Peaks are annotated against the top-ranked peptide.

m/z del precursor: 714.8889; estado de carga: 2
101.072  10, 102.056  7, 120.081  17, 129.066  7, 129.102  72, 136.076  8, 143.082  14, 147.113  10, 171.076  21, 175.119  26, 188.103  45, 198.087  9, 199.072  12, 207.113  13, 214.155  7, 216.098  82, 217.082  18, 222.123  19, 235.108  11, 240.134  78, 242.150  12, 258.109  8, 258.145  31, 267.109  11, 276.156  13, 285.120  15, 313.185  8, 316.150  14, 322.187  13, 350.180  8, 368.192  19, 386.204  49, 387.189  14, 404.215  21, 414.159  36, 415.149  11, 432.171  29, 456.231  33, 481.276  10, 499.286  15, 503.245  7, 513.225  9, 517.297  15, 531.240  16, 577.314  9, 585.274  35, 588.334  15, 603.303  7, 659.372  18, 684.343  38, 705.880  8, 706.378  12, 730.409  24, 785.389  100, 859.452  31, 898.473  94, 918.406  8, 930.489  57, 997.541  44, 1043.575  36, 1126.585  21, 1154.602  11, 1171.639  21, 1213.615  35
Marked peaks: y1+ +K = 147.113, y2+ +E = 276.156, y3+ +Q = 404.215, y4+ +I = 517.297, y5+ +A = 588.334, y6+ +A = 659.372, y7+ +A = 730.409, y8+ +E = 859.452, y9+ +A = 930.489, y10+ +L = 1043.575, y11+ +Q = 1171.639, b2+ +EK = 258.145, b3+ +Q = 386.204, b4+ +L = 499.286, b11++ = 577.314, y1-H2O+ = 129.102, y3-NH3+ = 387.189, y11-NH3+ = 1154.602, b2-H2O+ = 240.134, b3-H2O+ = 368.192, b4-H2O+ = 481.276, a1+ = 102.056, prec-H2O++ = 705.880, prec-NH3++ = 706.378, internal QLA = 313.185, imm Q = 101.072
Sequence: EKQLAEAAAIQEK
Chance of being right: 0.99
Alternative assignments: n/a
PTMs: none | Calculated mass: 1427.7620 Da | Mass error: +0.9 ppm | From protein: Inner membrane protein YqiK (MXAN_3571, Q1D6G2) | Position in protein: 539-551 | Protein's organism: Myxococcus xanthus | Order not fixed by the main ion series: E1-K2
Probably mixed in: NTSEVLTVEGSHR (2+), giving y1+ = 175.119, b2+ = 216.098, b4+ = 432.171, y4+ = 456.231, b5+ = 531.240, y5+ = 585.274, y6+ = 684.343, y7+ = 785.389, y8+ = 898.473, y9+ = 997.541, y10+ = 1126.585, y11+ = 1213.615

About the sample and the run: The biological source of the sample is Myxococcus xanthus DK 1622. Conditions of this sample: strain: DK1622 derivative. The protease used was trypsin. Analysis was carried out on Q Exactive.